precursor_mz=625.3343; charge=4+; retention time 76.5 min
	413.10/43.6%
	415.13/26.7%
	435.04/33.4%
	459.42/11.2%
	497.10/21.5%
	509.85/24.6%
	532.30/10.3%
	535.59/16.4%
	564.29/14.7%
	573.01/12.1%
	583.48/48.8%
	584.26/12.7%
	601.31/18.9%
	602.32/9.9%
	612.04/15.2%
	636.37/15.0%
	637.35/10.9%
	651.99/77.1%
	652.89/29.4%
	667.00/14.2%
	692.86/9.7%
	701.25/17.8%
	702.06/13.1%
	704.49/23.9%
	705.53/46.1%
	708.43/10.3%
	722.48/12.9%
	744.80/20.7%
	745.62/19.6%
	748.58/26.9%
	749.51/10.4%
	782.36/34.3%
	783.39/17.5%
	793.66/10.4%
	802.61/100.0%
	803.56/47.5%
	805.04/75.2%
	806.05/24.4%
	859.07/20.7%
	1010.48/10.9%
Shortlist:
* RVYISYLDSVHFFRPK(ac)C(cam)LR, near certain, 99%
Molecular formula: C116H176N32O28S
Precursor error: +1.1 ppm
Matched intensity: 47%
Cleavages seen: 9 of 18
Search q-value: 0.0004
Protein's organism: Homo sapiens
Residues whose order the peaks leave open: R1-V2, Y3-I4, S5-Y6, F13-R19
Interpreted peaks: {"y9+++": 435.04, "y7++": 509.85, "b4": 532.30, "y12+++": 535.59, "y8++": 583.48, "b5-H2O or y4-NH3": 601.31, "y9++": 651.99, "y10++": 701.25, "y11++": 744.80, "y17+++": 748.58, "b6": 782.36, "b6 iso1": 783.39, "y12++": 802.61, "y13++": 859.07, "b8": 1010.48}

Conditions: The peptides result from digestion with trypsin. Fragmentation: CID; instrument: LTQ Orbitrap Elite. Expect fragment mass errors of up to 0.5 m/z.